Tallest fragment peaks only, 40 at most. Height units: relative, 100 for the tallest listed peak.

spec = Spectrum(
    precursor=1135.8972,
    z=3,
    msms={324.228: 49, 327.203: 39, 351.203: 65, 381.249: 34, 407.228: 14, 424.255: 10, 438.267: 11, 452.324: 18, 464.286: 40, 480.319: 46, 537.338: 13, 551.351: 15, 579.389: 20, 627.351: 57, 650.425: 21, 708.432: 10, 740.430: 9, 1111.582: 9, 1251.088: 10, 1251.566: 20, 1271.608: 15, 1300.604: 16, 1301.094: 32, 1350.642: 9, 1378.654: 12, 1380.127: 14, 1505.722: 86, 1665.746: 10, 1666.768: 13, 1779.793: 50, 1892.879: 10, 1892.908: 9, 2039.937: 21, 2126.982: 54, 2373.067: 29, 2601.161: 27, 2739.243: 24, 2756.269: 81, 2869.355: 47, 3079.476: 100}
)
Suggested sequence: LNVPIIGVVENMSFLNC[Carbamidomethyl]PHC[Carbamidomethyl]NEQIYLFGK (confidence 99%)
Calculated monoisotopic mass: 3404.6720 Da | Precursor error: -0.6 ppm | Intensity explained: 79% | Cleavages seen: 16 of 28 | Observed mass: 3404.670 Da | Order not fixed by the main ion series: L1-V3, G7-M12, P18-H19, N21-Q23, F27-K29
Annotated peaks:
m/z 3079.476: y26
m/z 1505.722: y12
m/z 2756.269: y23
m/z 351.203: y3
m/z 627.351: y5
m/z 2126.982: y17
m/z 1779.793: y14
m/z 324.228: internal PII
m/z 2869.355: y24
m/z 480.319: internal PIIGV
m/z 464.286: y4
m/z 327.203: b3
m/z 381.249: internal PIIG
m/z 2739.243: y23-NH3
m/z 2039.937: y16
m/z 650.425: b6
m/z 579.389: internal PIIGVV
m/z 1271.608: y10
m/z 407.228: b4-NH3
m/z 537.338: b5
m/z 1892.879: y15
m/z 424.255: b4
m/z 1665.746: y13
m/z 740.430: y6
m/z 1111.582: y9

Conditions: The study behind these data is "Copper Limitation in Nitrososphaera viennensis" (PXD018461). The biological source of the sample is Nitrososphaera viennensis EN76. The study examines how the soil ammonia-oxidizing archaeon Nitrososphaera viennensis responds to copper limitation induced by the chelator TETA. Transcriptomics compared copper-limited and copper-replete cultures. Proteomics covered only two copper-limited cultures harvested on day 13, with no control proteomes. The sample: strain: EN76; material: cells; treatment: copper limitation (TETA chelator); time: 13 days; extract: TRIzol protein extract. Digestion was done with trypsin. The peptides were measured on Q Exactive Plus. These are deconvoluted peaks, so an ion of higher charge, the precursor included, can appear at its 1+ m/z.